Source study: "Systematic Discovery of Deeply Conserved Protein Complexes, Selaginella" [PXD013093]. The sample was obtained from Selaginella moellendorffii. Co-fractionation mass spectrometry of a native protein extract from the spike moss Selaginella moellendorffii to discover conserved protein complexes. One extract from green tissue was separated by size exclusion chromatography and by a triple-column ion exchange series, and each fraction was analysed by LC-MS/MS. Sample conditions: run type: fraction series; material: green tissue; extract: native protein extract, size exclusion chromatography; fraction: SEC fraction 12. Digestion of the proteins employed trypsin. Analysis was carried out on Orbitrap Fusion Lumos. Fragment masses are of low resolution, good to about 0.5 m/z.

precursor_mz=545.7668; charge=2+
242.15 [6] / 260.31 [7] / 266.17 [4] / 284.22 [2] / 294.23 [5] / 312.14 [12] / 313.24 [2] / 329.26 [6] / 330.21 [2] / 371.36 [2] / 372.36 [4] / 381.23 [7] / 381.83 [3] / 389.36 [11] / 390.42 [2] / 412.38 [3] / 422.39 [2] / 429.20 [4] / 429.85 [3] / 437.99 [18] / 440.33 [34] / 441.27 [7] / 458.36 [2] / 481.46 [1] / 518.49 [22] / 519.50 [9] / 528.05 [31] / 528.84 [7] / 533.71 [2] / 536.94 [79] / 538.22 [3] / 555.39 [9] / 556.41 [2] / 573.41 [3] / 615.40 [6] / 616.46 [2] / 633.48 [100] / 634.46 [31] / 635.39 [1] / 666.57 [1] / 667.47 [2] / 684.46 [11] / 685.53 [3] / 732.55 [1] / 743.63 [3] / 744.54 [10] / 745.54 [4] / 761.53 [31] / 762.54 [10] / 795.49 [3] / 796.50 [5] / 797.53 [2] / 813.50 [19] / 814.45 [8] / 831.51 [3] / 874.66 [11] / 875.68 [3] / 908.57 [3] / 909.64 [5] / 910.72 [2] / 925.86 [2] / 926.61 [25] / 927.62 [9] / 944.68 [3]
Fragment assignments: 260.31 -> y2 +LK, 389.36 -> y3 +E, 518.49 -> y4 +E, 633.48 -> y5 +D, 761.53 -> y6 +Q, 874.66 -> y7 +L, 437.99 -> y7^2, 458.36 -> b4, 573.41 -> b5 +D, 831.51 -> b7 +EE, 615.40 -> y5-18, 744.54 -> y6-17, 440.33 -> b4-18, 555.39 -> b5-18, 684.46 -> b6-18, 813.50 -> b7-18, 926.61 -> b8-18, 536.94 -> precursor-18^2, 390.42 -> y3 13C, 519.50 -> y4 13C, 634.46 -> y5 13C, 745.54 -> y6-17 13C, 762.54 -> y6 13C, 875.68 -> y7 13C, 927.62 -> b8-18 13C
Putative IDs:
- ESLQDEELK: firm
Modifications: none
Elemental formula: C45H75N11O20
Calculated mass: 1089.5190 Da
From protein: Proteasome subunit alpha type (SELMODRAFT_158876, D8SW69)
Position in protein: 197-205
Order taken from the database: E1-S2, L8-K9